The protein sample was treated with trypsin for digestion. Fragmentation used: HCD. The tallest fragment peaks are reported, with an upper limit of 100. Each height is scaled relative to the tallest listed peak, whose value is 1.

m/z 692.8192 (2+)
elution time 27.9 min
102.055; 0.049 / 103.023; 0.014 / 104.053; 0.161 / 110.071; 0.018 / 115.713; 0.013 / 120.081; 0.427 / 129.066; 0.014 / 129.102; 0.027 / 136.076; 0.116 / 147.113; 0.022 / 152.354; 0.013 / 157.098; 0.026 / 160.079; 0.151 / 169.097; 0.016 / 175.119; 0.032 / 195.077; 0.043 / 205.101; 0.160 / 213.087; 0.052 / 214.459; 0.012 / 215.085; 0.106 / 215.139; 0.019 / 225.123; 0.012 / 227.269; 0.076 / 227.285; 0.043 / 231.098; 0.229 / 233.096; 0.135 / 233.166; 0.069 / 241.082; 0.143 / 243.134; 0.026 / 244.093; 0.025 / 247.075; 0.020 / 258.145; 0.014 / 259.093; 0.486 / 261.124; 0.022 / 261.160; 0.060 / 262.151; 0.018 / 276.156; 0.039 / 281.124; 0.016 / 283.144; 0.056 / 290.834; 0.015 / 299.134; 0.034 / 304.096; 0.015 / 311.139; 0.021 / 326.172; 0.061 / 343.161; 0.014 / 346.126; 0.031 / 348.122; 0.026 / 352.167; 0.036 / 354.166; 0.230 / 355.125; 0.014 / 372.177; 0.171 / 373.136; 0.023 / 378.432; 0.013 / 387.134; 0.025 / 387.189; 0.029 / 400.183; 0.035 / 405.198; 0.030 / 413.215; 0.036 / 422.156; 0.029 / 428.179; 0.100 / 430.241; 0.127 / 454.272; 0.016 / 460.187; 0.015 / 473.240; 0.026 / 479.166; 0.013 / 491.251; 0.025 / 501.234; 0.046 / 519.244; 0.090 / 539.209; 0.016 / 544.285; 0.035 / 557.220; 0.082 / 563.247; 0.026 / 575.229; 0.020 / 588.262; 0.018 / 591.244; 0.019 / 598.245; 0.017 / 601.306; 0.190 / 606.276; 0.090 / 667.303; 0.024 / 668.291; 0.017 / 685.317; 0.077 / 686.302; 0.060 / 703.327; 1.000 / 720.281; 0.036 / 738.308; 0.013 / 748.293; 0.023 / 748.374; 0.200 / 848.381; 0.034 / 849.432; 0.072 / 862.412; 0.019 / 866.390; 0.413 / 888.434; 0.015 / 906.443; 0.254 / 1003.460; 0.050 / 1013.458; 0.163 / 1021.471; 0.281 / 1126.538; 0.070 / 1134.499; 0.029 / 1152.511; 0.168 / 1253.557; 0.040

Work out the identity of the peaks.
147.113: y1 +K, 276.156: y2 +E, 405.198: y3 +E, 606.276: y5 +SN, 703.327: y6 +P, 352.167: y6 2+, 1013.458: y8 +FY, 1126.538: y9 +L, 259.093: b2 +EE, 372.177: b3 +L, 519.244: b4 +F, 866.390: b7 +YPS, 129.102: y1-H2O, 258.145: y2-H2O, 387.189: y3-H2O, 588.262: y5-H2O, 685.317: y6-H2O, 686.302: y6-NH3, 343.161: y6-H2O 2+, 241.082: b2-H2O, 354.166: b3-H2O, 501.234: b4-H2O, 848.381: b7-H2O, 102.055: a1, 231.098: a2, 491.251: a4, 215.139: internal EL-CO, 225.123: internal EL-H2O, 233.166: internal LF-CO, 243.134: internal EL, 244.093: internal NE, 261.124: internal YP, 261.160: internal LF, 281.124: internal PSN-H2O, 283.144: internal FY-CO, 299.134: internal PSN, 311.139: internal FY, 355.125: internal NEE-H2O, 373.136: internal NEE, 428.179: internal PSNE, 557.220: internal PSNEE, 120.081: imm F, 136.076: imm Y

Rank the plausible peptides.
EELFYPSNEEK (99%)

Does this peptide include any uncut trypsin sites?
No.

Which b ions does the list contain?
b2, b3, b4 and b7.

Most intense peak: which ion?
m/z 703.327 is assigned as y6, that is, the last 6 residues (PSNEEK), charge 1+.